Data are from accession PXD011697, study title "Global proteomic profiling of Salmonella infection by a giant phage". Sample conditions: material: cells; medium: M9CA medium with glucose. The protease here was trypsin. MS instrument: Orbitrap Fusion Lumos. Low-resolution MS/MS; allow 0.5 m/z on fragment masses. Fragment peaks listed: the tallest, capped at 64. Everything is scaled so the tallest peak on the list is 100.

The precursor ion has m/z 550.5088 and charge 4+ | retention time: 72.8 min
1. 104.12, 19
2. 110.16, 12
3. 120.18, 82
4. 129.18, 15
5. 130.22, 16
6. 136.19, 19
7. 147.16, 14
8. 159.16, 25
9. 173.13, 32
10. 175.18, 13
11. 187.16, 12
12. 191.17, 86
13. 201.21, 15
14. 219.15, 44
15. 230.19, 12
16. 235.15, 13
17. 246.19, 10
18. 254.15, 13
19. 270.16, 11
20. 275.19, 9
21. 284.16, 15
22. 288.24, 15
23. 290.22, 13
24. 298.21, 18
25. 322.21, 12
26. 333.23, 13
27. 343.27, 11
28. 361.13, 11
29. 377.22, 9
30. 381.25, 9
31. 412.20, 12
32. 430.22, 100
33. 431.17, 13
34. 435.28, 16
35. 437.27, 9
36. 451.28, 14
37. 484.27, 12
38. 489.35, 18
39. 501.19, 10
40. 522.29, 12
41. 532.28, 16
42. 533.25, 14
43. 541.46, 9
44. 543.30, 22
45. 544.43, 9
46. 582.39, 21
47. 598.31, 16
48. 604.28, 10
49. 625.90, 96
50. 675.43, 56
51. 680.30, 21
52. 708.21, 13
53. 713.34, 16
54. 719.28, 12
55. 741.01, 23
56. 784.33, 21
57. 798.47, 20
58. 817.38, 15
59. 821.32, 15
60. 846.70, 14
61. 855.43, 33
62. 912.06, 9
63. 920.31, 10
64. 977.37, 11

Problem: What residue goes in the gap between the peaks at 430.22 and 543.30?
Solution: The observed gap, 113.08, agrees with the residue mass of leucine or isoleucine (L/I), 113.08.

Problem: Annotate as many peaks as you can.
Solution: 147.16 -> y1; 333.23 -> y3; 430.22 -> y4; 543.30 -> y5; 680.30 -> y6; 817.38 -> y7; 977.37 -> y8; 489.35 -> y8++; 582.39 -> y9++; 625.90 -> y10++; 675.43 -> y11++; 741.01 -> y12++; 798.47 -> y13++; 855.43 -> y14++; 912.06 -> y15++; 219.15 -> b2; 290.22 -> b3; 377.22 -> b4; 604.28 -> b6; 719.28 -> b7; 191.17 -> a2; 104.12 -> immonium M; 110.16 -> immonium H; 120.18 -> immonium F; 159.16 -> immonium W; 431.17 -> y4 13C; 544.43 -> y5 13C

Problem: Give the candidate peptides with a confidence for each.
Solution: {"AFASLNDMVSWC[+57.0215]HHLPGEK": "very strong"}

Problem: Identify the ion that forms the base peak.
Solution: m/z 430.22 is assigned as y4, that is, the last 4 residues (PGEK), charge 1+.

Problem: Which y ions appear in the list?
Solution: y1, y3, y4, y5, y6, y7, y8, y9, y10, y11, y12, y13, y14 and y15.

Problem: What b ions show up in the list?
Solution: b2, b3, b4, b6 and b7.